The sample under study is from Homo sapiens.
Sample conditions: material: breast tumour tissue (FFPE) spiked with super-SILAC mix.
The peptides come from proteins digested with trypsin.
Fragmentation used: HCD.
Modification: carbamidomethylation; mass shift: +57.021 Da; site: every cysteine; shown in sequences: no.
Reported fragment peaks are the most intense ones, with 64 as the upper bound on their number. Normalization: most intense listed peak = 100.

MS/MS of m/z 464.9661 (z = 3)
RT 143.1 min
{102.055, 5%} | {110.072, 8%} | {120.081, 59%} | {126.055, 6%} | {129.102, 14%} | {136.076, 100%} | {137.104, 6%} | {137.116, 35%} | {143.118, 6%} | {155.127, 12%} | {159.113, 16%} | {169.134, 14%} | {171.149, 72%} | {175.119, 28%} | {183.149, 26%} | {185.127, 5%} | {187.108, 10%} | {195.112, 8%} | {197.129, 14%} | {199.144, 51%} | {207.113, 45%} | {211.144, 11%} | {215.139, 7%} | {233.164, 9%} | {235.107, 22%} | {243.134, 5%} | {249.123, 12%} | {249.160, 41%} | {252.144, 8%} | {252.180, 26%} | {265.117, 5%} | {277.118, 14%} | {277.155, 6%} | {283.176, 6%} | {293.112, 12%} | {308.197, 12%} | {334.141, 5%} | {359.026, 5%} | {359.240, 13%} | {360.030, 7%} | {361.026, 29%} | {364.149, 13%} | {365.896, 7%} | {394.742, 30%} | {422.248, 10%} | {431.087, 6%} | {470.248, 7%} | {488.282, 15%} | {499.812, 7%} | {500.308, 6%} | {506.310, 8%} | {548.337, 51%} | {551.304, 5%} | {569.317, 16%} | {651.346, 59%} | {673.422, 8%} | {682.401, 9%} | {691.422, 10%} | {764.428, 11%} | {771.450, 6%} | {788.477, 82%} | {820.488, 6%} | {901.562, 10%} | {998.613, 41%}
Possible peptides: {"VVVPPLPGKAFLR": 0.98}
PTMs: none; Matched intensity: 39%; Cleavages seen: 8 of 12; Source protein: Sorting nexin-3 (SNX3, O60493); Position in protein: 87-99; Taxon: Homo sapiens; Order taken from the database: G8-K9, A10-L12
Interpreted peaks: 120.081: imm. F, 171.149: a2, 175.119: y1, 199.144: b2, 283.176: int PGK, 308.197: int PPL, 365.896: y10^3, 394.742: y7^2, 499.812: y9^2, 506.310: y4, 548.337: y10^2, 691.422: y6, 771.450: y7-NH3, 788.477: y7, 901.562: y8, 998.613: y9